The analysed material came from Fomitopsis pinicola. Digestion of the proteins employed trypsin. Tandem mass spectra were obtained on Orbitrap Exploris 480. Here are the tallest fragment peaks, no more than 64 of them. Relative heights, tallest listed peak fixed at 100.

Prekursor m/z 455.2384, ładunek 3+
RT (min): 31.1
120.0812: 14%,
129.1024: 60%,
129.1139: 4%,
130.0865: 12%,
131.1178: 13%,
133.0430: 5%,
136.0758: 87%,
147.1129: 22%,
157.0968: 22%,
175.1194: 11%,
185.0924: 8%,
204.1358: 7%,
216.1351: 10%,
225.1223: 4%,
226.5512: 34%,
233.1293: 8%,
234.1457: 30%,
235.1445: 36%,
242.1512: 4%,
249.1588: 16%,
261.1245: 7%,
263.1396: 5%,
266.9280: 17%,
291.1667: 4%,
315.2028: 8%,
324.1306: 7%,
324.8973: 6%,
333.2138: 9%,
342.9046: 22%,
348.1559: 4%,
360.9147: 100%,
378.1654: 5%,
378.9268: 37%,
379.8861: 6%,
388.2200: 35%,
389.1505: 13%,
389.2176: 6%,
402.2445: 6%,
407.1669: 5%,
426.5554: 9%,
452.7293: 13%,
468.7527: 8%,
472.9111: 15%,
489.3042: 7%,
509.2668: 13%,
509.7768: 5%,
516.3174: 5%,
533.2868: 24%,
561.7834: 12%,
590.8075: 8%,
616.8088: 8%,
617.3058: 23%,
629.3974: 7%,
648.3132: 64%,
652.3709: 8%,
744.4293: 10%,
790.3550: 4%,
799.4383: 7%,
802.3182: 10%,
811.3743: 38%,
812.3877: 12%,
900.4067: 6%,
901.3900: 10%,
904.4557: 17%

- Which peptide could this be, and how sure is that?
  IQGEHFYGVVSK, 99%

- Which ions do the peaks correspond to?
  Imm-F 120.08; y1-H2O 129.10; y1-NH3 130.09; Imm-Y 136.08; y1 147.11; y2-H2O 216.14; b2-NH3 225.12; y2 234.15; b2 242.15; y3-H2O 315.20; int GEH 324.13; y3 333.21; y8++ 468.75; y5 489.30; y10++ 561.78; y11-H2O++ 616.81; y11-NH3++ 617.31; y6 652.37; y7 799.44
Further peaks fit a co-eluting peptide: SPYLC(cam)DLKPSGK, charge 3, m/z 455.57; its peaks: b2 185.09; y2 204.14; y3 291.17; b3 348.16; y4 388.22; y5 516.32; y6 629.40; y7 744.43; y8 904.46